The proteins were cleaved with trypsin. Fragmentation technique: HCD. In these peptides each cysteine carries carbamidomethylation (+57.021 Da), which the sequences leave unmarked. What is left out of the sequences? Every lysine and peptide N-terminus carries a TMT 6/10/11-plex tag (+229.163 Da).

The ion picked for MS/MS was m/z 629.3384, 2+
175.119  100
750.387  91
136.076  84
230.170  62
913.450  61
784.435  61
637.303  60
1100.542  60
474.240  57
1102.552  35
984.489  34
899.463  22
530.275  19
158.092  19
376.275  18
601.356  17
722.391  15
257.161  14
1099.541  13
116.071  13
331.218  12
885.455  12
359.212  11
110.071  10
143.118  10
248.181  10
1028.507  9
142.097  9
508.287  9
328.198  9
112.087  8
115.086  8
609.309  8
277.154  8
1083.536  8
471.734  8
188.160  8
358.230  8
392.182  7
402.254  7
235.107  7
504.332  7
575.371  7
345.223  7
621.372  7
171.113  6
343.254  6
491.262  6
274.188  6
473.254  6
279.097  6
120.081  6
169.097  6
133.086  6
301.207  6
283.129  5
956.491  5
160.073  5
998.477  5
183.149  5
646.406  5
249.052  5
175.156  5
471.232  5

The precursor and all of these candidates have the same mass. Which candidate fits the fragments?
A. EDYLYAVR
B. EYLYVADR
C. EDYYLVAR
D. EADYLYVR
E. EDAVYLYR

Answer: A
How many b and y ions does each candidate match? 13 for A, 4 for B, 10 for C, 6 for D and 6 for E.

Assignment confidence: 99%
Fragment annotation: 112.09 = imm R-NH3 | 136.08 = imm Y | 143.12 = internal AV-CO | 158.09 = y1-NH3 | 171.11 = internal AV | 175.12 = y1 | 230.17 = tag ion | 235.11 = internal YA | 257.16 = y2-NH3 | 274.19 = y2 | 277.15 = internal YL | 279.10 = internal DY | 328.20 = y3-NH3 | 331.22 = a1 | 345.22 = y3 | 359.21 = b1 | 392.18 = internal DYL | 474.24 = b2 | 491.26 = y4-NH3 | 508.29 = y4 | 609.31 = a3 | 621.37 = y5 | 637.30 = b3 | 722.39 = a4 | 750.39 = b4 | 784.44 = y6 | 885.46 = a5 | 899.46 = y7 | 913.45 = b5 | 956.49 = a6 | 984.49 = b6